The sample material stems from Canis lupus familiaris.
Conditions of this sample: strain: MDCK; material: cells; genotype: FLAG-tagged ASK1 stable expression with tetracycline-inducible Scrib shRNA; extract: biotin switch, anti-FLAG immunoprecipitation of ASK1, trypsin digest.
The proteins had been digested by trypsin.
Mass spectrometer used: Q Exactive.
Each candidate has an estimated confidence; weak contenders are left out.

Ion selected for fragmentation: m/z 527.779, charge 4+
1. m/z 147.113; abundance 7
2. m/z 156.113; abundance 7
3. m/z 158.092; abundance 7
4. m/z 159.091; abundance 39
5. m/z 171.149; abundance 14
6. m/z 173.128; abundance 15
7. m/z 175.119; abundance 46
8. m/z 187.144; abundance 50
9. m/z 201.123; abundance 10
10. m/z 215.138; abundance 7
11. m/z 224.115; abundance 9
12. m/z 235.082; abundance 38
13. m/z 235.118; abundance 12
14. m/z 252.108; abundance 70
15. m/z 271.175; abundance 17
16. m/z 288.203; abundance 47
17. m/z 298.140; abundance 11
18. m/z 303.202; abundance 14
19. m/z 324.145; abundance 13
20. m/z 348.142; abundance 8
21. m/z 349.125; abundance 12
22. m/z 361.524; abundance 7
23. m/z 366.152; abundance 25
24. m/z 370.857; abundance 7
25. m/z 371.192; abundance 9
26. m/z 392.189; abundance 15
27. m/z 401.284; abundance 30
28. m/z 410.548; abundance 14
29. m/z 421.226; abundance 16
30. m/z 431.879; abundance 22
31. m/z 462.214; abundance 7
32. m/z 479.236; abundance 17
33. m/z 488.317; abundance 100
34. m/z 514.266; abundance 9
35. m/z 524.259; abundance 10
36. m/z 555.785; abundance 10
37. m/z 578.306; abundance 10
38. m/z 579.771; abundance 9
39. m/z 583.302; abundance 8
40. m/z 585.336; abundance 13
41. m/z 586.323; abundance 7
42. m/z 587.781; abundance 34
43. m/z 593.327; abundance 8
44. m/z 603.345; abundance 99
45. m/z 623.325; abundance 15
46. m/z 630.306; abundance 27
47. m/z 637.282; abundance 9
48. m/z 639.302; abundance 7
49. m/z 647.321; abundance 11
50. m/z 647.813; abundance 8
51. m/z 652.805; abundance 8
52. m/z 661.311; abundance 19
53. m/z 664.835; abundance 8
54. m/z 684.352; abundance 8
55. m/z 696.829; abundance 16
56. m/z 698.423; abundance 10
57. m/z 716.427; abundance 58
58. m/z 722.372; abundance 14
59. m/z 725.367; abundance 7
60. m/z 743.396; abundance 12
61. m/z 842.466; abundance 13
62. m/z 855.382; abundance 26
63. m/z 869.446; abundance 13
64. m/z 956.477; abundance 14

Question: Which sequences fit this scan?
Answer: NHNIKPHWM(ox)FALDSIIR [confident, 99%]

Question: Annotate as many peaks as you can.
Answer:
y1: 175.119
y2: 288.203
y3: 401.284
y4: 488.317
y5: 603.345
y6: 716.427
b2: 252.108
b3: 366.152
b4: 479.236
b7++: 421.226
b8++: 514.266
b9++: 587.781
b9+++: 392.189
b10++: 661.311
b11++: 696.829
y1-NH3: 158.092
y2-NH3: 271.175
y5-H2O: 585.336
y5-NH3: 586.323
y6-H2O: 698.423
b2-NH3: 235.082
b3-H2O: 348.142
b3-NH3: 349.125
b4-NH3: 462.214
b10-NH3++: 652.805
a2: 224.115
int(SI-CO): 173.128
int(SI): 201.123
int(PH): 235.118
int(HW): 324.145
imm(W): 159.091

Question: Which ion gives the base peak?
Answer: m/z 488.317, ion y4, the last 4 residues (SIIR), charge 1+.

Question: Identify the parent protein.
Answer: mitogen-activated protein kinase kinase kinase (MAP3K5, A0A8C0M897), residues 1136 to 1152.

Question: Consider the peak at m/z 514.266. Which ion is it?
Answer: The peak at m/z 514.266 is the ion b8++, which here means the first 8 residues (NHNIKPHW), charge 2+.

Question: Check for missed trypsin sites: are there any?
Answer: None present.